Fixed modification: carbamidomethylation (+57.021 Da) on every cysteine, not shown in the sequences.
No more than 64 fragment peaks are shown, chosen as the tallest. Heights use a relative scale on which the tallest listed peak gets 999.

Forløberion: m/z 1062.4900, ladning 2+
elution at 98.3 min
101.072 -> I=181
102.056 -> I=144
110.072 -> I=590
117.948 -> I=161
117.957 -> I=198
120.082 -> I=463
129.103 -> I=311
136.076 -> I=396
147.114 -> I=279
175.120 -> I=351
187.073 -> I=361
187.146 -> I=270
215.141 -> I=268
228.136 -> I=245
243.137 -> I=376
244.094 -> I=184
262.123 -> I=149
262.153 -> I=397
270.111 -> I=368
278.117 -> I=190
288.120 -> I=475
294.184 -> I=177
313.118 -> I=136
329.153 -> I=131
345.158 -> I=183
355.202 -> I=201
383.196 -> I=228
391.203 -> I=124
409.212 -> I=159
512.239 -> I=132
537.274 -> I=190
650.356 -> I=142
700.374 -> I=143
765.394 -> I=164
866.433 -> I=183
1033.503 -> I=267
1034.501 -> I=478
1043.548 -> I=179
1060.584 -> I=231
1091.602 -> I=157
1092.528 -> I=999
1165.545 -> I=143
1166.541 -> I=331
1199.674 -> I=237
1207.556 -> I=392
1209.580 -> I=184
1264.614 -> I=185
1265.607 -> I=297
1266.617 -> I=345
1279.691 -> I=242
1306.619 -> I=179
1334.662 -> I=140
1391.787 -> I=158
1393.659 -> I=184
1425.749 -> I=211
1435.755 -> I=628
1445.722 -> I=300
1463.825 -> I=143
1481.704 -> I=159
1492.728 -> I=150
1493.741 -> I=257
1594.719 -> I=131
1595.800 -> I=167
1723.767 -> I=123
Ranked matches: {"GETLENSSVDPETDLQDFK": "99%"}
Formula: C89H138N22O38 | Monoisotopic mass: 2122.9542 Da | Mass error: +5.3 ppm | Intensity explained: 36% | Bonds covered: 14 of 18 | Taxon: Candida albicans | Precursor neutral mass: 2122.965 Da
Matched peaks:
y9 1092.528
b3 288.120
F immonium 120.082
y10 1207.556
b3-H2O 270.111
b2 187.073
y1-H2O 129.103
y1 147.114
b4-H2O 383.196
y4 537.274
y12 1393.659
y7 866.433
Q immonium 101.072
y11 1306.619
y2 294.184
y3 409.212
E immonium 102.056
y5 650.356
b5-H2O 512.239
y14 1594.719
y3-H2O 391.203
y15 1723.767

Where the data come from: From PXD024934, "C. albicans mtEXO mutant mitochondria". Taxon: Candida albicans. Sample details: material: isolated mitochondria; extract: FASP trypsin digest. Enzymatic digestion was performed using trypsin. Precursors were fragmented using HCD; instrument: LTQ Orbitrap Elite.